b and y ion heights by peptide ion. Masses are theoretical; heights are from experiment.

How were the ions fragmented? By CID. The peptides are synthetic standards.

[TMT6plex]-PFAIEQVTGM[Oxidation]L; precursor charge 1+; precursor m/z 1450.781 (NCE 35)
474.291, 80 b(2)
545.328, 190 b(3)
658.413, 210 b(4)
787.455, 390 b(5)
793.376, 10 y(7)
915.514, 620 b(6)
1014.582, 1000 b(7)
1115.630, 620 b(8)
1172.651, 320 b(9)
1319.687, 630 b(10)

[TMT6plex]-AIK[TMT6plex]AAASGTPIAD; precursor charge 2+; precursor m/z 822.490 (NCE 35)
301.207, 20 b(1)
414.291, 20 b(2)
415.219, 160 y(4)
492.834, 70 b(6) 2+
516.266, 10 y(5)
536.350, 110 b(7) 2+
564.861, 170 b(8) 2+
615.848, 790 y(11) 2+
660.320, 20 y(7)
663.911, 60 b(10) 2+
720.453, 1000 b(11) 2+
731.357, 20 y(8)
755.971, 900 b(12) 2+
771.549, 60 b(3)
842.586, 50 b(4)
913.624, 100 b(5)
984.661, 140 b(6)
1071.693, 70 b(7)
1128.714, 60 b(8)
1229.762, 460 b(9)
1230.689, 220 y(11)
1343.773, 10 y(12)

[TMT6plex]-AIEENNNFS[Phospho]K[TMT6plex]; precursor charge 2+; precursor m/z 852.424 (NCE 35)
301.207, 40 b(1)
376.276, 190 y(1)
414.291, 60 b(2)
543.274, 110 y(2)
672.377, 100 b(4)
690.343, 40 y(3)
702.324, 10 y(9) 2+
786.419, 130 b(5)
804.385, 1000 y(4)
900.462, 70 b(6)
918.428, 20 y(5)
1014.505, 50 b(7)
1032.471, 50 y(6)
1161.514, 70 y(7)
1290.557, 10 y(8)
1328.572, 10 b(9)
1403.641, 20 y(9)

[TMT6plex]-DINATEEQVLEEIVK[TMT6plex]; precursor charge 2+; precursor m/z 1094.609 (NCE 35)
345.197, 260 b(1)
376.276, 630 y(1)
458.281, 170 b(2)
475.344, 630 y(2)
572.324, 570 b(3)
588.428, 450 y(3)
643.361, 360 b(4)
658.387, 20 y(9) 2+
717.471, 570 y(4)
744.409, 330 b(5)
846.513, 590 y(5)
873.452, 730 b(6)
922.514, 20 y(14) 2+
959.597, 1000 y(6)
1002.494, 750 b(7)
1058.666, 480 y(7)
1130.553, 770 b(8)
1186.724, 420 y(8)
1229.621, 820 b(9)
1315.767, 630 y(9)
1342.705, 440 b(10)
1444.810, 260 y(10)
1471.748, 420 b(11)
1545.857, 370 y(11)
1600.790, 390 b(12)
1616.894, 210 y(12)
1713.874, 340 b(13)
1730.937, 330 y(13)
1812.943, 460 b(14)
1844.021, 90 y(14)

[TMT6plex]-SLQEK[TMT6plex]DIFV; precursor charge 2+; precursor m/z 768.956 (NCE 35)
317.202, 20 b(1)
425.765, 10 y(5) 2+
430.286, 30 b(2)
522.826, 40 b(5) 2+
558.345, 30 b(3)
580.340, 1000 b(6) 2+
636.882, 290 b(7) 2+
687.387, 70 b(4)
710.416, 420 b(8) 2+
850.524, 40 y(5)
979.566, 20 y(6)
1107.625, 20 y(7)
1220.709, 20 y(8)

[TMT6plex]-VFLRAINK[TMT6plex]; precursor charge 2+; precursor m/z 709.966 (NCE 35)
329.239, 470 b(1)
373.250, 20 b(4) 2+
376.276, 520 y(1)
408.768, 30 b(5) 2+
415.774, 80 y(5) 2+
465.310, 30 b(6) 2+
472.316, 150 y(6) 2+
476.307, 460 b(2)
490.319, 500 y(2)
522.332, 360 b(7) 2+
545.850, 190 y(7) 2+
589.391, 320 b(3)
603.403, 330 y(3)
674.440, 1000 y(4)
745.492, 390 b(4)
816.529, 120 b(5)
830.541, 210 y(5)
929.613, 220 b(6)
943.625, 180 y(6)
1043.656, 450 b(7)
1090.693, 590 y(7)

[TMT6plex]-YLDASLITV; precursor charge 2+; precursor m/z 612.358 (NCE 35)
219.134, 338 y(2)
332.218, 73 y(3)
445.302, 15 y(4)
506.318, 29 b(2)
532.334, 59 y(5)
692.382, 15 b(4)
718.398, 29 y(7)
779.414, 44 b(5)
892.498, 382 b(6)
1005.582, 1000 b(7)

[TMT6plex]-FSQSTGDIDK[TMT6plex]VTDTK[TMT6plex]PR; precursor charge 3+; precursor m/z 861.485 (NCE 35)
272.172, 20 y(2)
365.742, 120 y(4) 2+
377.239, 70 b(1)
464.271, 30 b(2)
473.780, 20 y(6) 2+
592.329, 50 b(3)
629.430, 30 y(3)
679.361, 80 b(4)
701.943, 1000 y(8) 2+
730.477, 690 y(4)
759.456, 60 y(9) 2+
769.417, 80 b(10) 2+
780.409, 30 b(5)
815.998, 410 y(10) 2+
818.951, 70 b(11) 2+
837.430, 20 b(6)
845.504, 50 y(5)
869.475, 10 b(12) 2+
873.512, 20 y(11) 2+
902.022, 80 y(12) 2+
926.988, 530 b(13) 2+
946.552, 80 y(6)
952.457, 400 b(7)
977.512, 20 b(14) 2+
996.062, 80 y(14) 2+
1045.620, 50 y(7)
1060.092, 20 y(15) 2+
1065.541, 30 b(8)
1103.608, 180 y(16) 2+
1156.141, 60 b(15) 2+
1180.568, 350 b(9)
1204.667, 140 b(16) 2+
1402.878, 30 y(8)
1852.969, 60 b(13)

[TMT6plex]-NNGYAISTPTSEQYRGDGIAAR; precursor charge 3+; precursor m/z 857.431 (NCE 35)
317.193, 17 y(3)
344.213, 33 b(1)
430.277, 33 y(4)
458.256, 50 b(2)
487.299, 467 y(5)
515.278, 50 b(3)
553.789, 100 y(10) 2+
602.326, 33 y(6)
659.347, 83 y(7)
661.826, 33 y(12) 2+
678.341, 150 b(4)
712.350, 17 y(13) 2+
749.378, 217 b(5)
760.876, 50 y(14) 2+
811.400, 67 y(15) 2+
815.448, 50 y(8)
862.462, 67 b(6)
911.458, 67 y(17) 2+
946.977, 100 y(18) 2+
949.494, 67 b(7)
956.474, 67 b(15) 2+
978.512, 17 y(9)
984.984, 17 b(16) 2+
1028.508, 33 y(19) 2+
1042.498, 1000 b(17) 2+
1050.542, 83 b(8)
1057.019, 217 y(20) 2+
1071.009, 17 b(18) 2+
1114.041, 83 y(21) 2+
1127.551, 67 b(19) 2+
1163.069, 83 b(20) 2+
1198.588, 183 b(21) 2+
1248.642, 17 b(10)
1464.717, 33 b(12)

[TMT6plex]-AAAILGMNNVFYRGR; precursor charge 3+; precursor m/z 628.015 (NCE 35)
194.624, 10 y(3) 2+
232.140, 90 y(2)
276.156, 20 y(4) 2+
301.207, 140 b(1)
349.690, 80 y(5) 2+
372.244, 210 b(2)
388.242, 30 y(3)
399.224, 130 y(6) 2+
443.282, 560 b(3)
456.246, 120 y(7) 2+
513.267, 160 y(8) 2+
551.305, 100 y(4)
556.366, 1000 b(4)
578.788, 120 y(9) 2+
607.298, 450 y(10) 2+
663.840, 230 y(11) 2+
669.450, 570 b(5)
698.373, 210 y(5)
720.382, 170 y(12) 2+
726.471, 890 b(6)
755.901, 160 y(13) 2+
791.420, 620 y(14) 2+
797.442, 60 y(6)
825.953, 300 b(13) 2+
854.464, 560 b(14) 2+
857.512, 250 b(7)
911.485, 50 y(7)
971.555, 90 b(8)
1025.528, 40 y(8)
1085.598, 70 b(9)
1156.568, 20 y(9)
1184.666, 30 b(10)
1213.589, 20 y(10)
1326.674, 10 y(11)
1494.798, 10 b(12)

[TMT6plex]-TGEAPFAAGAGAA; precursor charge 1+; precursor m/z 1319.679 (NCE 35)
388.239, 20 b(2)
517.282, 450 b(3)
588.319, 610 b(4)
685.372, 70 b(5)
732.367, 160 y(9)
803.405, 50 y(10)
832.440, 590 b(6)
903.477, 940 b(7)
974.514, 1000 b(8)
989.469, 20 y(12)
1031.536, 540 b(9)
1102.573, 940 b(10)
1159.594, 570 b(11)
1230.632, 970 b(12)

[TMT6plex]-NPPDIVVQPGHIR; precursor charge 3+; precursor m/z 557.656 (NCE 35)
175.119, 10 y(1)
288.203, 30 y(2)
290.172, 150 y(5) 2+
344.213, 20 b(1)
354.201, 20 y(6) 2+
403.735, 110 y(7) 2+
425.262, 20 y(3)
441.266, 10 b(2)
453.269, 60 y(8) 2+
509.811, 110 y(9) 2+
579.336, 1000 y(5)
653.346, 170 b(4)
692.383, 50 b(11) 2+
707.395, 330 y(6)
748.925, 20 b(12) 2+
766.430, 430 b(5)
806.463, 200 y(7)
865.498, 470 b(6)
905.532, 20 y(8)
964.567, 80 b(7)
1092.625, 40 b(8)